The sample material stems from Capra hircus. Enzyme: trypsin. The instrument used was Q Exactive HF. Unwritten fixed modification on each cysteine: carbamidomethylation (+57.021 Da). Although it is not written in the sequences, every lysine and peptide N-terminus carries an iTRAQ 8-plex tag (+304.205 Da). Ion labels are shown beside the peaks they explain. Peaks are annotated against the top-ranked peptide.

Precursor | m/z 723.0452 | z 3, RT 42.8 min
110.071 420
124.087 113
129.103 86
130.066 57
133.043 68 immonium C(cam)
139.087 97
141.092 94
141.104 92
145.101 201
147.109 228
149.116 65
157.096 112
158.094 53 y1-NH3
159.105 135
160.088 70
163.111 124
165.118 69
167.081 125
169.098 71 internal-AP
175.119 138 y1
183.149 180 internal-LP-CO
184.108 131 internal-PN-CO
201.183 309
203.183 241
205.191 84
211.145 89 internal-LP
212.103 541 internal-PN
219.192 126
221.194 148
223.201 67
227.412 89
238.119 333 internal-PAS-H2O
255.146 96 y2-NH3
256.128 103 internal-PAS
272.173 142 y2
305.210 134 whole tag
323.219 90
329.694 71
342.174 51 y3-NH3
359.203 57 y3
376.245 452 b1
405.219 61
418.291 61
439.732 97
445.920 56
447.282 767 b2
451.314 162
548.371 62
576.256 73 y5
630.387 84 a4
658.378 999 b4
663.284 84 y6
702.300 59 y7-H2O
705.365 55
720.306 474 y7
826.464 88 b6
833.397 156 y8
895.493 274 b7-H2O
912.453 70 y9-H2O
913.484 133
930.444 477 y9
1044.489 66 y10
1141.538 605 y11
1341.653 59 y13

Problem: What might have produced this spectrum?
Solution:
  AAPNPASLPNPLGSGCSPR 99%

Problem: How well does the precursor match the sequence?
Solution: From the calculated m/z, 723.0459, an error of -1.0 ppm follows.